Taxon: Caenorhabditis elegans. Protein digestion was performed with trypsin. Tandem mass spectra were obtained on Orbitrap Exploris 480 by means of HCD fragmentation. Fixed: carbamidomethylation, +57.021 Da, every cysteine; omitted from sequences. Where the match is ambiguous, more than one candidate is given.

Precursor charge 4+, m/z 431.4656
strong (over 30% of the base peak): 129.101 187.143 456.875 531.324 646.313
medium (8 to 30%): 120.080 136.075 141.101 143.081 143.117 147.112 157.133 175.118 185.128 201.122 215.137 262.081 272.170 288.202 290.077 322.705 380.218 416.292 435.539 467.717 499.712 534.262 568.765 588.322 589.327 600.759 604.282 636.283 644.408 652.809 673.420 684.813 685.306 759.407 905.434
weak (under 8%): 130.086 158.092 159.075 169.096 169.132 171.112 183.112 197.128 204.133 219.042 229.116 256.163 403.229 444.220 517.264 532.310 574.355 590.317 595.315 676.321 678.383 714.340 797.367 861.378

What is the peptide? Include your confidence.
LAAVPATTHM(+15.99)EHLCR
ID confidence: almost certain
Lower-ranked matches: none

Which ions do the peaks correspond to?
175.118 (y1), 714.340 (y5), 861.378 (y6), 499.712 (y7++), 600.759 (y9++), 636.283 (y10++), 684.813 (y11++), 456.875 (y11+++), 185.128 (b2), 256.163 (b3), 158.092 (y1-NH3), 797.367 (y6-CH4SO), 467.717 (y7-CH4SO++), 568.765 (y9-CH4SO++), 604.282 (y10-CH4SO++), 652.809 (y11-CH4SO++), 157.133 (a2)